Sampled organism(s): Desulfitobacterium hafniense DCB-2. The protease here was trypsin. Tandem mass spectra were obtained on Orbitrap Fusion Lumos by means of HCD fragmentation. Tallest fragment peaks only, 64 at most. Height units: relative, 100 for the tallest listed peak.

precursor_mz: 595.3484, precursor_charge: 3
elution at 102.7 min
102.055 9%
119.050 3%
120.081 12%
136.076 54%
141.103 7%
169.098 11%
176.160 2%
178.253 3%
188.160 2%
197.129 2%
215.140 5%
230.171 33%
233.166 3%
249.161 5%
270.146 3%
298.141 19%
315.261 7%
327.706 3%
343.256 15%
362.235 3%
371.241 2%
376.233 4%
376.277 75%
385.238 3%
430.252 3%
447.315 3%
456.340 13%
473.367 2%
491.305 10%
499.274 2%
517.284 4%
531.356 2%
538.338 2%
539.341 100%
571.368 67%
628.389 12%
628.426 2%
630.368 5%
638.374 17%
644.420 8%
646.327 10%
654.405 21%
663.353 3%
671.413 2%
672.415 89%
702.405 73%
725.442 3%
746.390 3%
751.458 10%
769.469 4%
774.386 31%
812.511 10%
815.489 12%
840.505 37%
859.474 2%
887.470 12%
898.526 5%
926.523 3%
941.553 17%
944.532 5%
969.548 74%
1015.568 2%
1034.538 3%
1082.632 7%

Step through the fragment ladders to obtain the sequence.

The precursor, m/z 595.3484 with charge state 3+, has neutral mass 1783.023 Da.

y ladder, read from the C-terminal end, beginning with water plus a proton (19.018):
y1 376.277: +357.259 = K(+229.16)
y2 539.341: +163.064 = Y
y3 702.405: +163.064 = Y
y4 815.489: +113.084 = L/I
y5 944.532: +129.043 = E
y6 1015.568: +71.036 = A
Delta (MH+ - last y): 768.46 = a gap that this step does not resolve

The b-ion series, read from the N-terminus, with a start of 1.007 (one proton):
b1 343.256: +342.249 = L/I with the terminal +229.16
b2 456.340: +113.084 = L/I
b3 571.368: +115.028 = D
b4 672.415: +101.047 = T
b5 769.469: +97.054 = P
b6 840.505: +71.036 = A
b7 969.548: +129.043 = E
b8 1082.632: +113.084 = L/I
Difference between MH+ less water and the last b ion: 683.39 = a gap that this step does not resolve

The peptide that matches is [+229.1629]-LLDTPAEIYYK[+229.1629], with a calculated mass of 1783.017 Da. The mass differences alone cannot distinguish L from I.

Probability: 99%
Peak assignments: y_1 = 376.28, y_2 = 539.34, y_3 = 702.41, y_4 = 815.49, y_5 = 944.53, y_6 = 1015.57, b_1 = 343.26, b_2 = 456.34, b_3 = 571.37, b_4 = 672.42, b_5 = 769.47, b_6 = 840.51, b_7 = 969.55, b_8 = 1082.63, y_5-H2O = 926.52, b_4-H2O = 654.41, b_5-H2O = 751.46, a_1 = 315.26, a_4 = 644.42, a_6 = 812.51, a_7 = 941.55, internal-PA-CO = 141.10, internal-PA = 169.10, internal-TPA = 270.15, internal-PAE = 298.14, immonium E = 102.06, immonium Y = 136.08, whole tag = 230.17